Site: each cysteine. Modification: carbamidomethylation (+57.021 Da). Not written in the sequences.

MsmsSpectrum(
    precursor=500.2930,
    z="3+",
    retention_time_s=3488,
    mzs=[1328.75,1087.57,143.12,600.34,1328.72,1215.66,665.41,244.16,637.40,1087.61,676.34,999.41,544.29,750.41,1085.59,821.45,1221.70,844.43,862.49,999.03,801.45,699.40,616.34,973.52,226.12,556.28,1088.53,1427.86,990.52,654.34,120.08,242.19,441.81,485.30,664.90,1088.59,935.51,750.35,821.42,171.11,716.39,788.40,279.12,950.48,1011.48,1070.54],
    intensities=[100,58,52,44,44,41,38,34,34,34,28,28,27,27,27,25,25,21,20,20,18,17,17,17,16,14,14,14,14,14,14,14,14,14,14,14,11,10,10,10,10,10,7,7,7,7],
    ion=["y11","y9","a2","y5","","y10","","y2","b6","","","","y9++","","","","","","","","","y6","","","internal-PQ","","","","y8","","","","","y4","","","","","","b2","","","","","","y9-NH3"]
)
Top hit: AVIKPQYVDQIPK
How sure: 99%
Elemental formula: C70H115N17O19; Theoretical neutral mass: 1497.8555 Da; Precursor mass error: +1.1 ppm; Cleavages seen: 9 of 12; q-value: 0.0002; Order taken from the database: A1-V2, Q10-I11, P12-K13

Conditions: Derived from Fasciola hepatica. Extracellular vesicles from 5 h adult worm excretory-secretory culture, concentrated by gravity flow dialysis (1000 kDa) and 0.2 µm filtered; in-solution trypsin digestion, C18 stage tip, nanoLC-ESI-MS/MS on Orbitrap Fusion, Mascot/Scaffold search. The sample: material: extracellular vesicles from excretory-secretory products; time: adult stage, 5 h culture; extract: gravity flow dialysis isolation. Proteins were digested with trypsin.